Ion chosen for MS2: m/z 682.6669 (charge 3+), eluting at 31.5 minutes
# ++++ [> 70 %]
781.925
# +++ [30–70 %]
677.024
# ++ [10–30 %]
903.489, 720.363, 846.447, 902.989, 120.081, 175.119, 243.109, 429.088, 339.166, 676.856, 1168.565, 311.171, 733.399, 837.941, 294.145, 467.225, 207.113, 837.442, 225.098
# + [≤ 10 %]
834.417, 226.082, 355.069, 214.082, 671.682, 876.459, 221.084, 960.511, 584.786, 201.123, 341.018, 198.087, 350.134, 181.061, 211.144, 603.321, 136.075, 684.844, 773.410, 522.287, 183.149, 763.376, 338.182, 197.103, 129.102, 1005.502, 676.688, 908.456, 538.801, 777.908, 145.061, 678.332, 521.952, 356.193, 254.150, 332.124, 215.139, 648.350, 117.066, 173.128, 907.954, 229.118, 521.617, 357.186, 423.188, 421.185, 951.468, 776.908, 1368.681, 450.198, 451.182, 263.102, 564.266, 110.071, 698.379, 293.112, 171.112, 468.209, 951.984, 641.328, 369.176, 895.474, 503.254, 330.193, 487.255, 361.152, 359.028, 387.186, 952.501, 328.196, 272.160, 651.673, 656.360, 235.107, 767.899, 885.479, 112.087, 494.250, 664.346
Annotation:
175.119,y1
421.185,y3
648.350,y5
763.376,y6
876.459,y7
1005.502,y8
503.254,y8++
1168.565,y9
584.786,y9++
641.328,y10++
1368.681,y11
684.844,y11++
720.363,y12++
776.908,y13++
834.417,y14++
907.954,y15++
951.468,y16++
145.061,b2
494.250,y8-H2O++
767.899,y13-H2O++
214.082,b3-H2O
361.152,b4-H2O
117.066,a2
254.150,internal IAS-H2O
272.160,internal IAS
332.124,internal SFD-H2O
350.134,internal SFD
387.186,internal DIAS
112.087,immonium R-NH3
120.081,immonium F
136.075,immonium Y
908.456,y15++ isotope
Peptide candidates: {"GSSFDIASIYELDKVMDR": "almost certain"}
Chemical formula: C89H140N22O31S | Monoisotopic mass: 2044.9776 Da | Mass error: +0.6 ppm | Matched intensity: 26% | Bonds covered: 14 of 17 | Order taken from the database: G1-S2, K14-V15, M16-D17

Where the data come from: Sample conditions: material: biological traces on historical clothing; extract: SDS-PAGE single band, trypsin digest. Proteolysis was carried out with trypsin. Spectra from Orbitrap Astral.